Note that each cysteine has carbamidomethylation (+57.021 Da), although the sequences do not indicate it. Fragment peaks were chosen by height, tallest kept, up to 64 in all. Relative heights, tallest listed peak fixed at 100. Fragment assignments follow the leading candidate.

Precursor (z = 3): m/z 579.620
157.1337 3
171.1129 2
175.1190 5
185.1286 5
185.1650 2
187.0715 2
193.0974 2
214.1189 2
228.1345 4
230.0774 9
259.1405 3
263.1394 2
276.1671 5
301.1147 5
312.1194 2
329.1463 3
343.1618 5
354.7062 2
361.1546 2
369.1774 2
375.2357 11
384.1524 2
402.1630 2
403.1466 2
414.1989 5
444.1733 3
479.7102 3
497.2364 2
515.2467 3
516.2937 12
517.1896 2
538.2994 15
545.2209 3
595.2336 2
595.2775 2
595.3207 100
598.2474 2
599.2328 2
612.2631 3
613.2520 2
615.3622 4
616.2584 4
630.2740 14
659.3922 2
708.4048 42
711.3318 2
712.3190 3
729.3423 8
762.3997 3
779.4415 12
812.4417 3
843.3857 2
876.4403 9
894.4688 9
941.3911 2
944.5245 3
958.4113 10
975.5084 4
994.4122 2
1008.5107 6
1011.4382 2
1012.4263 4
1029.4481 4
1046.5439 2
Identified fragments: y1 at 175.1190, y2 at 276.1671, y3 at 375.2357, y4 at 538.2994, y5 at 595.3207, y6 at 708.4048, y6++ at 354.7062, y7 at 779.4415, y8 at 894.4688, y9 at 1008.5107, b2 at 228.1345, b3 at 343.1618, b4 at 414.1989, b5 at 515.2467, b6 at 630.2740, b7 at 729.3423, b8 at 843.3857, b9 at 958.4113, b10 at 1029.4481, y2-NH3 at 259.1405, b5-H2O at 497.2364, b6-H2O at 612.2631, b6-NH3 at 613.2520, b7-H2O at 711.3318, b7-NH3 at 712.3190, b9-NH3 at 941.3911, b10-H2O at 1011.4382, b10-NH3 at 1012.4263, internal AL-CO at 157.1337, internal LG at 171.1129, internal AL at 185.1286, internal DA at 187.0715, internal VN at 214.1189, internal ND at 230.0774, internal YV at 263.1394, internal NDA at 301.1147, internal DVN at 329.1463, internal NDAT at 402.1630, internal DATD at 403.1466, internal DVND at 444.1733
Match: INDATDVNDALGYVTR
Reliability: 99%
Formula: C73H117N21O28; Theoretical neutral mass: 1735.8377 Da; Intensity explained: 82%; Protein: Collagen alpha-1(VI) chain (COL6A1, P12109); Residues: 910-925; Peptide ends: one end was not made by the enzyme; Order taken from the database: I1-N2

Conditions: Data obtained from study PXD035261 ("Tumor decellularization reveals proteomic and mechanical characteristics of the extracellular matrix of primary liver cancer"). Source organism: Homo sapiens. Peptides were produced with trypsin as the protease. These are HCD spectra acquired on Orbitrap Fusion Lumos.